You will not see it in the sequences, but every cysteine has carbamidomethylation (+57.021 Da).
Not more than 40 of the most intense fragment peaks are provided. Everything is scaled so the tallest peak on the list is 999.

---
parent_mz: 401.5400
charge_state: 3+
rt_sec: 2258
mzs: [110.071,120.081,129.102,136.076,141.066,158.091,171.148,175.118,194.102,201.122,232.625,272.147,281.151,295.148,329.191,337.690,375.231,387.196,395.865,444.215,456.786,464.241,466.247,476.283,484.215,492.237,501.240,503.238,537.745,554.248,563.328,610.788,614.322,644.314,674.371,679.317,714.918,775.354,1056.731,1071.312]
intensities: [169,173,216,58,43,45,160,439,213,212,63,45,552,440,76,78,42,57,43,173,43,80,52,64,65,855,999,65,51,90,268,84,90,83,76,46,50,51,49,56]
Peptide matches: {"MRGFPLGGPDR": "99%"}
Mods: none
Precursor error: -3.7 ppm
Share of listed intensity explained: 56%
Bonds covered: 6 of 10
Explained peaks: 501.240 (y5), 492.237 (b4), 295.148 (b5^2), 175.118 (y1), 194.102 (y3^2), 120.081 (imm(F)), 444.215 (y4), 614.322 (y6), 464.241 (a4), 484.215 (y5-17), 387.196 (y3), 158.091 (y1-17), 395.865 (p-17^3)

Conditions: The sample comes from Homo sapiens. The enzyme used for digestion was trypsin. Fragmentation mode: HCD.